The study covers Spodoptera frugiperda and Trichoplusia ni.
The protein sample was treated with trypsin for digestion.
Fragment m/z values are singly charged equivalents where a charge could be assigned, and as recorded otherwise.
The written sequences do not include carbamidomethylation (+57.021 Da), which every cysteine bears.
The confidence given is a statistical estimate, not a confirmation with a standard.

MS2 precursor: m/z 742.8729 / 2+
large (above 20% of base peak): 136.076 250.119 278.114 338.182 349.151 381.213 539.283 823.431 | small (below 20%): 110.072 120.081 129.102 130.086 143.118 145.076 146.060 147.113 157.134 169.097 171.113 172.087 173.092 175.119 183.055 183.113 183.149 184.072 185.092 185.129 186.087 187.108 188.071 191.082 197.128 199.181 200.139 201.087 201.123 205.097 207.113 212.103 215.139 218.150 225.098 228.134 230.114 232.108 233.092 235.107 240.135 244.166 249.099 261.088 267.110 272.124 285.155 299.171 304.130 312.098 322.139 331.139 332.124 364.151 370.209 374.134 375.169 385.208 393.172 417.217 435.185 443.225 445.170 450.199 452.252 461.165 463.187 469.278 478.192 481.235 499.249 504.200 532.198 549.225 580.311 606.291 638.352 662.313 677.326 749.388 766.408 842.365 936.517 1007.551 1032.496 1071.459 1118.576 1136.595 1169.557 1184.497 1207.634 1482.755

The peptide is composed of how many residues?
14 residues long.

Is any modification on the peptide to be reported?
No, nothing to report.

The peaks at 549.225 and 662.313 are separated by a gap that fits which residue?
Subtraction gives 113.088, which matches the residue mass of leucine or isoleucine (L/I) (113.084).

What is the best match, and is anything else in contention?
NYAEALGQVSAYAK (prob. 0.99)

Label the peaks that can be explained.
a2 (250.119), b2 (278.114), imm Y (136.076), b3 (349.151), y8 (823.431), y5 (539.283), y3 (381.213), b2-NH3 (261.088), y9 (936.517), y10 (1007.551), int AEA (272.124), y1 (147.113), b3-NH3 (332.124), y12 (1207.634), y2 (218.150), y1-H2O (129.102), int AE (201.087), y4 (452.252), y6 (638.352), int AL (185.129), int AL-CO (157.134), y11 (1136.595), int YA (235.107), int GQ (186.087), int LGQ (299.171), y1-NH3 (130.086), b4 (478.192), int YA-CO (207.113), b3-H2O (331.139), int QV (228.134), y2-H2O (200.139), int SAY (322.139), int SAY-H2O (304.130), int GQV (285.155), y7 (766.408), int AE-CO (173.092), int YAE (364.151), y2-NH3 (201.123), b5 (549.225), b4-NH3 (461.165), int ALGQ (370.209), y11-H2O (1118.576), int VS (187.108), y7-NH3 (749.388), int LG (171.113), int AEAL (385.208), int YAEA (435.185), int LG-CO (143.118), b6 (662.313), int VS-H2O (169.097), a4 (450.199)

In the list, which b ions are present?
b2, b3, b4, b5 and b6.

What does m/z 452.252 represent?
The peak at m/z 452.252 belongs to y4, i.e. the last 4 residues (AYAK), charge 1+.

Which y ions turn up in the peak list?
y1, y2, y3, y4, y5, y6, y7, y8, y9, y10, y11 and y12.